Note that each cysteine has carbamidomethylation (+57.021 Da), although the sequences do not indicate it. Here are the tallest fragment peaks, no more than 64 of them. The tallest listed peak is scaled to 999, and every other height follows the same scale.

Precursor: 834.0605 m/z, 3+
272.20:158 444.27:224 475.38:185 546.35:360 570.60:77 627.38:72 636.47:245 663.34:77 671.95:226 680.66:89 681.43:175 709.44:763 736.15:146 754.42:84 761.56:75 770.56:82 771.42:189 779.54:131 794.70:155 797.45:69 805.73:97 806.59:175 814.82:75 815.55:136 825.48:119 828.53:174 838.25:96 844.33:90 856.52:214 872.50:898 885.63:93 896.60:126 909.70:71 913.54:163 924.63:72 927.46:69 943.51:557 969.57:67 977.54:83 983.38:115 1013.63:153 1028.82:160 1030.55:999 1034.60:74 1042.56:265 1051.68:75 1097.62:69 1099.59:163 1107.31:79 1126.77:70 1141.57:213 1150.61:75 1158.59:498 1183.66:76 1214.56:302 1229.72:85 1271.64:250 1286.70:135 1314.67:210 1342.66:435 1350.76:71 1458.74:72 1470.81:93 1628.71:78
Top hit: TWRPPAFGEGDGAQSAYYASVNR
Estimated probability: 0.99
Molecular formula: C111H158N32O35
Monoisotopic mass: 2499.1567 Da
Mass error: +1.2 ppm
Matched intensity: 73%
Cleavages seen: 14 of 22
Neutral mass: 2499.160 Da
Assignments: 272.20 y2-NH3, 444.27 b3, 475.38 y4, 546.35 y5, 627.38 b12-H2O++, 636.47 b12++, 671.95 b13++, 681.43 a6, 709.44 y6 or b6, 736.15 b14++, 770.56 b15-H2O++, 779.54 b15++, 856.52 b7, 872.50 y7, 896.60 y17++ or b17++, 913.54 b8, 943.51 y8, 1013.63 b19++, 1030.55 y9, 1042.56 b9, 1097.62 b21-H2O++, 1099.59 b10, 1107.31 y21++, 1141.57 y10-NH3, 1158.59 y10, 1214.56 b11, 1229.72 y11, 1271.64 b12, 1286.70 y12, 1342.66 b13, 1458.74 y14, 1470.81 b14, 1628.71 b16

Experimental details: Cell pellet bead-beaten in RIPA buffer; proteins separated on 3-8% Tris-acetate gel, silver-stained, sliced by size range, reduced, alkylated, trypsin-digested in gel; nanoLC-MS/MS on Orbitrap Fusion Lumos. Experimental condition: run type: fraction series; organism: Candidatus Nanohaloarchaeum antarcticus with Halorubrum lacusprofundi (enrichment co-culture); material: cells (whole cell protein extract); extract: SDS-PAGE gel slice, in-gel trypsin digest; fraction: gel slice below 52 kDa. Proteins were digested with trypsin. Measured on Orbitrap Fusion Lumos. Fragment tolerance: 0.5 m/z.